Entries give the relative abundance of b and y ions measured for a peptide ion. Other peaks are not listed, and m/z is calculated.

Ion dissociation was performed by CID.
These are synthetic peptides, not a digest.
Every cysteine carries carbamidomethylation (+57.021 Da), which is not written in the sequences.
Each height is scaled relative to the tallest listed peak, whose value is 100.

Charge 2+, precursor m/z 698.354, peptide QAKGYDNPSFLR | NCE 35
200.103 1 b2
288.203 3 y2
328.198 2 b3
332.158 1 b6^2+
367.203 1 y6^2+
385.219 2 b4
389.180 1 b7^2+
435.271 3 y3
481.222 1 b9^2+
506.248 1 y8^2+
522.303 3 y4
548.283 3 b5
598.807 48 y10^2+
611.299 1 b11^2+
619.356 32 y5
634.325 10 y11^2+
663.310 34 b6
733.399 100 y6
777.353 3 b7
848.426 20 y7
874.405 1 b8
961.437 1 b9
1011.489 9 y8
1068.511 57 y9
1108.506 1 b10
1196.606 10 y10
1221.590 2 b11
1267.643 1 y11

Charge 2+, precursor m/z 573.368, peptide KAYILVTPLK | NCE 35
200.139 9 b2
260.197 5 y2
279.186 2 y5^2+
295.189 10 b5^2+
344.723 1 b6^2+
357.250 37 y3
363.203 5 b3
392.271 1 y7^2+
395.247 1 b7^2+
443.773 3 b8^2+
458.297 47 y4
476.287 24 b4
500.315 1 b9^2+
509.321 6 y9^2+
557.366 37 y5
589.371 14 b5
670.450 73 y6
688.439 27 b6
783.534 43 y7
789.487 31 b7
886.540 4 b8
946.597 86 y8
999.624 28 b9
1017.634 100 y9

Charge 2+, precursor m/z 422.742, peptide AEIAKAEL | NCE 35
132.102 3 y1
201.087 53 b2
257.155 1 b5^2+
261.145 1 y2
266.160 1 y5^2+
314.171 15 b3
322.703 10 y6^2+
332.182 2 y3
357.195 5 b7^2+
385.208 6 b4
387.224 2 y7^2+
460.277 8 y4
513.303 4 b5
531.314 47 y5
584.340 2 b6
644.398 100 y6
713.383 18 b7
773.440 1 y7

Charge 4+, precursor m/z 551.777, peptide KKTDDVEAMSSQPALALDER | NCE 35
158.429 1 b4^3+
175.119 3 y1
179.626 1 b3^2+
210.098 1 y3^2+
229.794 1 b6^3+
237.140 1 b4^2+
257.197 1 b2
266.640 4 y4^2+
294.653 1 b5^2+
296.487 1 b8^3+
302.158 5 y5^2+
304.162 9 y2
340.167 1 b9^3+
344.187 2 b6^2+
358.701 13 y6^2+
369.178 3 b10^3+
394.219 2 y7^2+
398.189 2 b11^3+
408.709 4 b7^2+
419.188 22 y3
440.875 7 b12^3+
442.745 50 y8^2+
444.227 10 b8^2+
473.272 45 b4
506.775 5 y9^2+
509.747 9 b9^2+
532.273 44 y4
534.599 42 b15^3+
550.291 1 y10^2+
553.263 1 b10^2+
588.299 9 b5
593.807 5 y11^2+
595.973 9 b17^3+
596.779 22 b11^2+
603.310 44 y5
634.316 7 b18^3+
659.327 7 y12^2+
660.809 100 b12^2+
677.330 4 b19^3+
687.367 6 b6
692.669 18 y19^3+
709.335 5 b13^2+
716.394 43 y6
744.854 78 b14^2+
759.367 1 y14^2+
787.431 3 y7
801.396 31 b15^2+
808.901 1 y15^2+
816.410 2 b7
836.914 27 b16^2+
866.415 1 y16^2+
884.484 11 y8
887.447 3 b8
893.456 1 b17^2+
950.970 1 b18^2+
974.452 1 y18^2+
1012.542 1 y9
1015.491 1 b19^2+
1018.487 1 b9
1099.574 1 y10
1105.519 1 b10
1186.606 1 y11
1192.551 1 b11

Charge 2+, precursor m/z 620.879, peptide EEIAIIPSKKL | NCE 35
259.092 10 b2
260.197 5 y2
286.692 1 y5^2+
343.234 1 y6^2+
372.177 8 b3
388.292 2 y3
399.776 1 y7^2+
435.295 4 y8^2+
443.214 15 b4
475.324 2 y4
491.837 23 y9^2+
555.332 11 b10^2+
556.298 32 b5
556.358 32 y10^2+
572.377 100 y5
669.382 15 b6
685.461 59 y6
766.435 1 b7
798.545 25 y7
853.467 1 b8
869.582 31 y8
981.562 1 b9
982.666 10 y9
1109.656 1 b10
1111.708 1 y10

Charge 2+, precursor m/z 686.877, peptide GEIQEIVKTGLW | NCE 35
205.097 13 y1
300.155 6 b3
318.181 9 y2
352.211 1 y6^2+
375.203 3 y3
408.753 1 y7^2+
428.214 5 b4
449.256 1 b8^2+
473.274 1 y8^2+
476.250 30 y4
528.290 13 b10^2+
537.303 13 y9^2+
557.257 19 b5
584.832 17 b11^2+
593.845 21 y10^2+
604.345 100 y5
670.341 46 b6
703.414 65 y6
769.409 85 b7
816.498 35 y7
897.504 13 b8
945.540 30 y8
998.552 13 b9
1055.573 12 b10
1073.599 8 y9
1168.657 63 b11
1186.683 1 y10

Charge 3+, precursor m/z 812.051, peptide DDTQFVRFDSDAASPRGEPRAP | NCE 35
332.109 1 b3
343.209 4 y3
391.717 1 y7^2+
431.706 4 b7^2+
440.243 46 y8^2+
440.262 46 y4
483.759 3 y9^2+
505.241 1 b8^2+
519.278 1 y10^2+
554.797 86 y11^2+
569.304 1 y5
606.270 1 b10^2+
607.236 3 b5
612.310 1 y12^2+
626.326 3 y6
655.826 25 y13^2+
663.784 1 b11^2+
699.302 1 b12^2+
706.304 1 b6
713.339 2 y14^2+
778.337 1 b14^2+
782.427 1 y7
786.874 5 y15^2+
826.863 1 b15^2+
862.405 6 b7
879.480 1 y8
904.914 3 b16^2+
914.458 1 y17^2+
933.424 3 b17^2+
997.946 100 b18^2+
1009.474 3 b8
1037.549 1 y10
1046.472 1 b19^2+
1102.546 1 y20^2+
1108.586 1 y11
1124.501 18 b9
1124.522 18 b20^2+
1160.041 6 b21^2+
1160.059 6 y21^2+
1211.533 3 b10
1223.613 1 y12
1310.645 1 y13
1326.560 26 b11
1397.597 1 b12
1425.672 1 y14
1468.634 1 b13
1555.666 1 b14
1652.719 1 b15

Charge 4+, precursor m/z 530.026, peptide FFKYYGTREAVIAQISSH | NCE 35
156.077 4 y1
222.116 7 y4^2+
243.109 4 y2
286.145 16 y5^2+
295.144 1 b2
321.664 14 y6^2+
330.141 43 y3
355.184 1 b8^3+
375.186 1 b5^2+
378.206 4 y7^2+
398.198 1 b9^3+
403.697 1 b6^2+
421.877 3 b10^3+
443.225 60 y4
454.900 5 b11^3+
492.594 23 b12^3+
511.267 38 y14^3+
516.273 48 b13^3+
558.959 51 b14^3+
565.621 1 y15^3+
571.283 31 y5
596.654 56 b15^3+
596.793 56 b9^2+
605.831 1 y11^2+
608.320 2 y16^3+
625.665 7 b16^3+
632.311 4 b10^2+
642.321 13 y6
654.676 5 b17^3+
656.354 15 y12^2+
681.846 100 b11^2+
738.388 78 b12^2+
755.405 1 y7
773.906 63 b13^2+
806.387 1 b6
837.936 96 b14^2+
894.478 1 b15^2+
981.510 1 b17^2+
1054.553 1 y10
1063.536 1 b8